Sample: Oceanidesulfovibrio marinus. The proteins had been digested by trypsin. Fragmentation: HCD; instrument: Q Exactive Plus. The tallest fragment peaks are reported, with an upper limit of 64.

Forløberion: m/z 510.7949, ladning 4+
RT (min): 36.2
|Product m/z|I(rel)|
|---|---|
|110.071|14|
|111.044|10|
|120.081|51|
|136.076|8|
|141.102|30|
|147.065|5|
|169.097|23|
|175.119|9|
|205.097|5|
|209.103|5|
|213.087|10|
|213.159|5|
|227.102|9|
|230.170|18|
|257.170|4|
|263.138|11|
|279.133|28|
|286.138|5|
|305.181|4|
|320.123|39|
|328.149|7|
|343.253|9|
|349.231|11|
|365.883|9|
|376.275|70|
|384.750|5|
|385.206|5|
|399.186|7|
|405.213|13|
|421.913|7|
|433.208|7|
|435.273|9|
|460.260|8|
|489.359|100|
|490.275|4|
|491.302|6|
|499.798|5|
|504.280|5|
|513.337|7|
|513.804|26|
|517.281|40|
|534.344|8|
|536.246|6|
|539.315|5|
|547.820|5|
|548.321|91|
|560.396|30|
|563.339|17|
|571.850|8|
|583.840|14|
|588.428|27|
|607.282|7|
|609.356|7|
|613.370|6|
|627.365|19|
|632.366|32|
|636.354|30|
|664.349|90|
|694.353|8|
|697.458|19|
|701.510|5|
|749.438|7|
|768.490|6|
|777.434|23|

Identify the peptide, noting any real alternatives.
(+229.16)-TEGFLPAPETAHAIK(+229.16), 99%

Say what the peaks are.
y2 = 489.359, y8++ = 548.321, b4 = 664.349, y1 = 376.275, Imm-F = 120.081, b3 = 517.281, y10++ = 632.366, y3 = 560.396, a4 = 636.354, internal PA-CO = 141.102, internal PA = 169.097, b5 = 777.434, y4 = 697.458, intact tag = 230.170, y9++ = 583.840, Imm-H = 110.071, y4++ = 349.231, y6++ = 435.273, y8+++ = 365.883, internal PE = 227.102, b2 = 460.260, y10+++ = 421.913, internal APET = 399.186, internal PETAHA = 607.282, a5 = 749.438, internal PET = 328.149, y5 = 768.490, internal PETAH = 536.246, y8-H2O++ = 539.315, internal GF = 205.097, internal AH = 209.103, y7++ = 499.798, y5++ = 384.750

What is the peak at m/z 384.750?
m/z 384.750, ion y5++, the last 5 residues (AHAIK), charge 2+.

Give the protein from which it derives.
Tryptophan synthase beta chain (trpB, A0ABX6NIE9), residues 374 to 388.

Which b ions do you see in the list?
b2, b3, b4 and b5.

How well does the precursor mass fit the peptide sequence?
The m/z calculates to 510.7937, so the error is +2.3 ppm.